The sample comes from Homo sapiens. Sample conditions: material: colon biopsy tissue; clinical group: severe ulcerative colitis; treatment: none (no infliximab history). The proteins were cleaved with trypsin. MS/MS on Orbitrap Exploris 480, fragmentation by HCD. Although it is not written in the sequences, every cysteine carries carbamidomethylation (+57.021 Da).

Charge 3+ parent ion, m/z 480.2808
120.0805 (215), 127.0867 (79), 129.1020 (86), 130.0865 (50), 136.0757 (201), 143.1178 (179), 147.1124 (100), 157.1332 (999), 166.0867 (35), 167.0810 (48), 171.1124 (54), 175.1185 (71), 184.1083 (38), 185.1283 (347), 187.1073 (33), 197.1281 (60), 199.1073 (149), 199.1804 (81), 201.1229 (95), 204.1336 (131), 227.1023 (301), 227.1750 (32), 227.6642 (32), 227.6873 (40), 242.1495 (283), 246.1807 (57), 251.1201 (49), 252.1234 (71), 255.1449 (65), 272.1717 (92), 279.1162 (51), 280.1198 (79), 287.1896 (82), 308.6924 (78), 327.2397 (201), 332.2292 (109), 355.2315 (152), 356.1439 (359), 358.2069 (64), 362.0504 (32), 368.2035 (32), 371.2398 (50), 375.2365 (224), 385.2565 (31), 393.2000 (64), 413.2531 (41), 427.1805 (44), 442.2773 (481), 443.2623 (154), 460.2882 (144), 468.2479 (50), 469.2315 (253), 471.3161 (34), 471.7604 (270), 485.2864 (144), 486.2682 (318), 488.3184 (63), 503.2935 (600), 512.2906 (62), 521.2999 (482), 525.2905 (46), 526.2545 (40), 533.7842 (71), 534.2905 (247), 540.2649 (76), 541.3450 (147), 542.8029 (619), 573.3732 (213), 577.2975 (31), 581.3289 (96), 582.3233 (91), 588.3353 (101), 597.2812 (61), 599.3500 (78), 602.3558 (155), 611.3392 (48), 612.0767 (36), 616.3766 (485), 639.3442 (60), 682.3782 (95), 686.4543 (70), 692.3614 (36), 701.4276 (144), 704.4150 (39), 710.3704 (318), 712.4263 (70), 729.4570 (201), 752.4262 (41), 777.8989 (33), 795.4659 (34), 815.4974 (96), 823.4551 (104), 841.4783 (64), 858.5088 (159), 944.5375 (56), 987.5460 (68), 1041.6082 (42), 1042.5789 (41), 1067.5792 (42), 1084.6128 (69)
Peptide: AIGLPEELIQK(+43.01)GK, probability 90%
Calculated mass: 1437.8191 Da; Explained intensity: 59%; Bonds covered: 11 of 12; Taxon: Homo sapiens; Observed mass: 1437.821 Da; Stretches of unproven order: A1-I2
Peak assignments:
y_1 147.1124
y_2 204.1336
y_3 375.2365
y_4 503.2935
y_5 616.3766
y_5^2 308.6924
y_6 729.4570
y_7 858.5088
y_8 987.5460
y_9^2 542.8029
y_10^2 599.3500
b_2 185.1283
b_3 242.1495
b_4 355.2315
b_6 581.3289
b_7 710.3704
b_8 823.4551
y_1-H2O 129.1020
y_1-NH3 130.0865
y_2-NH3 187.1073
y_3-NH3 358.2069
y_4-H2O 485.2864
y_4-NH3 486.2682
y_7-NH3 841.4783
y_9-NH3 1067.5792
y_9-NH3^2 534.2905
b_7-H2O 692.3614
a_2 157.1332
a_4 327.2397
a_7 682.3782
a_8 795.4659
int(IG-CO) 143.1178
int(IG) 171.1124
int(PE-CO) 199.1073
int(LI-CO) 199.1804
int(PE) 227.1023
int(LI) 227.1750
int(PEE) 356.1439
int(IQK(+43.01)) 413.2531
int(LPEE) 469.2315